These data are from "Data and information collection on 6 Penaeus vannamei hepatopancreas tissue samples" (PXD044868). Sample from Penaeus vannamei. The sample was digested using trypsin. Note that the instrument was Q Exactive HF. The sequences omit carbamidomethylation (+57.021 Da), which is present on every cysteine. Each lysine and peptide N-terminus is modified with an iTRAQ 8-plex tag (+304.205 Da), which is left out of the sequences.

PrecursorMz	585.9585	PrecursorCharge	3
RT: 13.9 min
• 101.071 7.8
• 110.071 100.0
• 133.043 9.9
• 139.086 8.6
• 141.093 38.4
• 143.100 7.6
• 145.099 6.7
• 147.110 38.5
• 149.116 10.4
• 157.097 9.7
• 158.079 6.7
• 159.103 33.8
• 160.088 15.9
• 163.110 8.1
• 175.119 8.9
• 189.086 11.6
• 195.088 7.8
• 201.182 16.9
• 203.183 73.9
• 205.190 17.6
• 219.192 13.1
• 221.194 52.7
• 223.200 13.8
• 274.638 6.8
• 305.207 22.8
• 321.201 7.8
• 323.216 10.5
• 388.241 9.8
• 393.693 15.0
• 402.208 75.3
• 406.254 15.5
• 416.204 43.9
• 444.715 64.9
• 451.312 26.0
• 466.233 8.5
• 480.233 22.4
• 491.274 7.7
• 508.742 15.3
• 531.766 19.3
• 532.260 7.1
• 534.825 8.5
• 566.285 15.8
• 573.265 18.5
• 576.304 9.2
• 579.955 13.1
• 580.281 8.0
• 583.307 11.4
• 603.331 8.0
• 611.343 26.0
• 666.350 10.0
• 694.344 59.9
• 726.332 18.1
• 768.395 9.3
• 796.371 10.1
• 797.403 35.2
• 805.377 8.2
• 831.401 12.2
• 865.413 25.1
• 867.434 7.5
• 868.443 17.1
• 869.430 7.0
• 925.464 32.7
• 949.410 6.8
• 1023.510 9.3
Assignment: TCQHGAGECK (0.99)
Theoretical neutral mass: 1754.8653 Da | Share of listed intensity explained: 45% | Bond coverage: 9 of 9 | Stretches of unproven order: none
Interpreted peaks: 101.071 Imm-Q, 110.071 Imm-H, 133.043 Imm-C(cam), 195.088 internal HG, 406.254 b(1), 416.204 b(4)^2, 444.715 b(5)^2, 451.312 y(1), 480.233 b(6)^2, 508.742 b(7)^2, 531.766 y(7)^2, 566.285 b(2), 573.265 b(8)^2, 579.955 precursor-H2O^3, 580.281 precursor-NH3^3, 611.343 y(2), 666.350 a(3), 694.344 b(3), 797.403 y(4), 831.401 b(4), 868.443 y(5), 925.464 y(6)